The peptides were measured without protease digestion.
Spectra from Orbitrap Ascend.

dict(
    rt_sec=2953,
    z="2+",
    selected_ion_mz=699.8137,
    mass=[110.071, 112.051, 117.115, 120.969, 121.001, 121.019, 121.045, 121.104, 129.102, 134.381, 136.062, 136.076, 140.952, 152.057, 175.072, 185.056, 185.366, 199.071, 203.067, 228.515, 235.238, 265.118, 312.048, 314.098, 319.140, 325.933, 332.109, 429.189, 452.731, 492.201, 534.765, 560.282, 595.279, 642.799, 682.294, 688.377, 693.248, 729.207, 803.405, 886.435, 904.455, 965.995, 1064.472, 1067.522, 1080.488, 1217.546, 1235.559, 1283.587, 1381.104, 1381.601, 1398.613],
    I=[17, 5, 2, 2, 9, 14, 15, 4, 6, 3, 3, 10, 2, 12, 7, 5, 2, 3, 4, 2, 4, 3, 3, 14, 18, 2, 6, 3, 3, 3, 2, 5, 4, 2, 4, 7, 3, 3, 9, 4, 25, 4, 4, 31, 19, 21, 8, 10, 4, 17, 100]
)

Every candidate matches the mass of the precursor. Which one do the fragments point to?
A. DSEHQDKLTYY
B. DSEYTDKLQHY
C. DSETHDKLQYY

Answer: B
Series b and y, matched ions: 5 for A, 12 for B and 5 for C.

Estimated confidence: 99%
Interpreted peaks:
ion	m/z
parent	1398.61
y(8)	1067.52
y(7)	904.46
b(10)	1217.55
b(9)	1080.49
y(2)	319.14
imm. H	110.07
b(3)-H2O	314.10
imm. Y	136.08
y(10)	1283.59
y(6)	803.41
a(2)	175.07
y(5)	688.38
b(3)	332.11
y(4)	560.28
b(2)-H2O	185.06
b(2)	203.07
y(7)-H2O	886.44
y(7)(2+)	452.73
YT internal	265.12
y(3)-H2O	429.19